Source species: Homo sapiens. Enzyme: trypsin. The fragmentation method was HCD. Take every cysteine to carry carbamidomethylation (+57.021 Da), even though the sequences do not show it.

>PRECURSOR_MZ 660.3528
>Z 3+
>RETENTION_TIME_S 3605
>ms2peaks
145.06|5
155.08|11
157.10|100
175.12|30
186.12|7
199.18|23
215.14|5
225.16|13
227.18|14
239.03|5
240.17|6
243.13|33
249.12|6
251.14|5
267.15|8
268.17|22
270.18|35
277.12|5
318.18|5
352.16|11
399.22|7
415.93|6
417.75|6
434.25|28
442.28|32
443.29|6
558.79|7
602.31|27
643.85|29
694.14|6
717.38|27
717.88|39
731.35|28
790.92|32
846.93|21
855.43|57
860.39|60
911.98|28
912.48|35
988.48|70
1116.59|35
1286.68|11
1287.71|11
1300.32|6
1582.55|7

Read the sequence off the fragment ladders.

The precursor sits at m/z 660.3528 with charge 3+, so the neutral mass is 1978.037 Da.

y ladder (C-terminus first), start = water + proton (19.018):
y1 175.12: +156.10 = R
y(n) 442.28: +267.16 = a stretch of undetermined residues
y(n) 602.31: +160.03 = C(+57.02)
y(n) 731.35: +129.04 = E
y(n) 860.39: +129.04 = E
y(n) 988.48: +128.09 = K
y(n) 1116.59: +128.11 = K
y(n) 1286.68: +170.09 = possibly A + V, or G + L/I
Between the last y ion and the whole peptide (MH+): 692.36 = a stretch of undetermined residues

b ladder as read from the N-terminus, with a proton (1.007) as the base:
b(n) 157.10: +156.09 = possibly R, or G + V
b(n) 270.18: +113.08 = L/I
b(n) 399.22: +129.04 = E

The complement of y 1286.68 lies 294.15 from b 399.22: a gap consistent with F + F

These singly charged ions give only part of the sequence: <gap 156.09>LE<gap 294.15><gap 170.09>KKEEC<gap 267.16>R. Any L could be I.

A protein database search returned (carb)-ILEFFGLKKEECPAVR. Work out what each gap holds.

The gap of 156.09 is (carb)-I, calculated 156.090.
The gap of 294.15 is FF, calculated 294.137.
The gap of 170.09 is GL, calculated 170.106.
The gap of 267.16 is PAV, calculated 267.158.
The whole peptide comes to 1978.035 Da, against 1978.037 measured.

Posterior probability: 0.99
Peak annotations:
175.12 → y1
442.28 → y4
602.31 → y5
731.35 → y6
860.39 → y7
988.48 → y8
1116.59 → y9
558.79 → y9++
1286.68 → y11
643.85 → y11++
717.38 → y12++
790.92 → y13++
911.98 → y15++
157.10 → b1
270.18 → b2
399.22 → b3
215.14 → LE-CO internal
243.13 → LE internal
249.12 → EF-CO internal
268.17 → PAV internal
277.12 → EF internal
318.18 → FGL internal
352.16 → FFG internal
717.88 → y12++ M+1
912.48 → y15++ M+1